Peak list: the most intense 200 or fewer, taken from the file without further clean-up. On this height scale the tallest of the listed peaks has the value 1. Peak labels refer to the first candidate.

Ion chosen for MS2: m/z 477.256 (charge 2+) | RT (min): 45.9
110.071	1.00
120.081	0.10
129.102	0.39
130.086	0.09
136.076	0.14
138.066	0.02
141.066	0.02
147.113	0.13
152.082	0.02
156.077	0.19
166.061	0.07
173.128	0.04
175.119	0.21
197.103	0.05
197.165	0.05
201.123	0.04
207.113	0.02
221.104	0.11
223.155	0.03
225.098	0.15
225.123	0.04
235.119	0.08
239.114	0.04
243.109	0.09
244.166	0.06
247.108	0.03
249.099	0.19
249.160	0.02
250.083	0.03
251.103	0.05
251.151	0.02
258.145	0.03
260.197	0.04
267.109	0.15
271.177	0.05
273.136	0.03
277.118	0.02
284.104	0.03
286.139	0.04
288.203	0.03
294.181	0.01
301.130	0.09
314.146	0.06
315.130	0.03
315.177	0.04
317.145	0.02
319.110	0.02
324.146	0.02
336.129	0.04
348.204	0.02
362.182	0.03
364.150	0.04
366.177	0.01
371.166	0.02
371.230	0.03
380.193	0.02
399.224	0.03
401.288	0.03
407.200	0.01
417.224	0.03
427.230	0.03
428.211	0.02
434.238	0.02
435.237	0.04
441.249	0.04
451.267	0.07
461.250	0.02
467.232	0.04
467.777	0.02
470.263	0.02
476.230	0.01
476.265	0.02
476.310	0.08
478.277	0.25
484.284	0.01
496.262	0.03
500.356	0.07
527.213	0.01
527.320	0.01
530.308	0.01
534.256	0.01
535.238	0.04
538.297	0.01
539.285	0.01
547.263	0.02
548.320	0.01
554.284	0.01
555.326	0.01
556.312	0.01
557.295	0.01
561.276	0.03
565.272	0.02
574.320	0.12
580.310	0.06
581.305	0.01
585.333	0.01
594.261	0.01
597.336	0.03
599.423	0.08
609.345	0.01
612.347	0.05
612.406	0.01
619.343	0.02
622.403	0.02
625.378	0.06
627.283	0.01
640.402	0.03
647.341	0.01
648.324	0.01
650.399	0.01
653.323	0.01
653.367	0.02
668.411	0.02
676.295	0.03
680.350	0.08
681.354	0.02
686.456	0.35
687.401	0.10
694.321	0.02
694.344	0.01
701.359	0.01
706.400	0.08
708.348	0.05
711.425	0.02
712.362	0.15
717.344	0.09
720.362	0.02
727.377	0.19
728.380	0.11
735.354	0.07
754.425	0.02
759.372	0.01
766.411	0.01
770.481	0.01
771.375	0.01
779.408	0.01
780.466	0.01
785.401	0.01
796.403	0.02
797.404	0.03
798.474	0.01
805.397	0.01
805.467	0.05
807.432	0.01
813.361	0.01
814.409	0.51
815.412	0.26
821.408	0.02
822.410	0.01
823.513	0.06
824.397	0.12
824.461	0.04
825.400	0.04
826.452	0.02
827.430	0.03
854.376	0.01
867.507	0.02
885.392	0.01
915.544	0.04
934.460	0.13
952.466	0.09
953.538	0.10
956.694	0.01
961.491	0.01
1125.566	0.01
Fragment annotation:
110.07	imm H
129.10	y1-H2O+
249.10	b2-H2O+
267.11	b2+
147.11	y1+
574.32	y5+
687.40	y6+
130.09	y1-NH3+
824.46	y7+
260.20	y2+
239.11	a2+
362.18	b3-H2O+
371.23	y3-H2O+
315.13	int(GQE)
428.21	int(IGQE)
380.19	b3+
565.27	b5+
694.32	b6+
547.26	b5-H2O+
557.30	y5-NH3+
556.31	y5-H2O+
807.43	y7-NH3+
Best hit: EHIGQELK
Conf.: secure, 99%
PTMs: none
Molecular formula: C41H68N12O14
Monoisotopic mass: 952.4978 Da
Matched intensity: 27%
Bonds covered: 6 of 7
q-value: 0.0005
Observed mass: 952.497 Da

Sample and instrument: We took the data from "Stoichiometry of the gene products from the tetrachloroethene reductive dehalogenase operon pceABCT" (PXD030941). Sonication lysis, ultracentrifugation into soluble and membrane fractions, RapiGest, reduction/alkylation, Trypsin/LysC digestion, C18 stage tip; nanoLC C18 150 min gradient on Orbitrap Exploris 480, DDA top10 HCD. Proteolysis was carried out with trypsin. MS used: Orbitrap Exploris 480.